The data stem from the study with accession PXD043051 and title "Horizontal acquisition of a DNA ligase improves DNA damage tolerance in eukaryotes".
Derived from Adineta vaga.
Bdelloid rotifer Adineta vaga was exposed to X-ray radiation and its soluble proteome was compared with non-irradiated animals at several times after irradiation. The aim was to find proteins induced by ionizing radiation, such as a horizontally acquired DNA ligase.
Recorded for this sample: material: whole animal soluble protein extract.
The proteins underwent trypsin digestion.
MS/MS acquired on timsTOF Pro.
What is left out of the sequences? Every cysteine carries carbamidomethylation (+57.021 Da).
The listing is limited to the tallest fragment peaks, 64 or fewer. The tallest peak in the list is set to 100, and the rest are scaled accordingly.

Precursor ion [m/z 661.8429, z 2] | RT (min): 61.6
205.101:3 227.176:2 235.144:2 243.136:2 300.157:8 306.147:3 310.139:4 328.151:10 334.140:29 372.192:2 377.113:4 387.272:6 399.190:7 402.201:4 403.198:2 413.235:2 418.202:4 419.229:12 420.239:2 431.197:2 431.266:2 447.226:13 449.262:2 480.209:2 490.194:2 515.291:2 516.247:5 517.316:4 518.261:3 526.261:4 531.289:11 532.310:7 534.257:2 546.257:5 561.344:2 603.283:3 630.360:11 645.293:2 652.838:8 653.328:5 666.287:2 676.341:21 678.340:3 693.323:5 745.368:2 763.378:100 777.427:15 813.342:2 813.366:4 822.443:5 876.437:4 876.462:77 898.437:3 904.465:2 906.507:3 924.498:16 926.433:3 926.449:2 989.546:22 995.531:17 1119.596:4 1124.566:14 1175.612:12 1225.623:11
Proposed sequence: FGEILSCEIVR (confidence 0.80); or FGEIISCEIVR (confidence 0.15)
Mass alone cannot separate the I and L versions.
Neutral mass: 1321.671 Da
Fragment annotation (top candidate):
  387.272 y3
  676.341 y5
  763.378 y6
  876.462 y7
  989.546 y8
  1175.612 y10
  334.140 b3
  447.226 b4
  745.368 y6-H2O
  306.147 a3
  419.229 a4
  652.838 precursor-H2O++
  653.328 precursor-NH3++
  227.176 int. IL
  243.136 int. EI
  300.157 int. GEI
  377.113 int. SCE
  490.194 int. LSCE
Another precursor seems to contribute: PTEAFFVLQDR [z=2] - b3 328.151, b4 399.190, y3 418.202, y4 531.289, b5 546.257, y5 630.360, b6 693.323, y6 777.427, y7 924.498, y8 995.531, y10 1225.623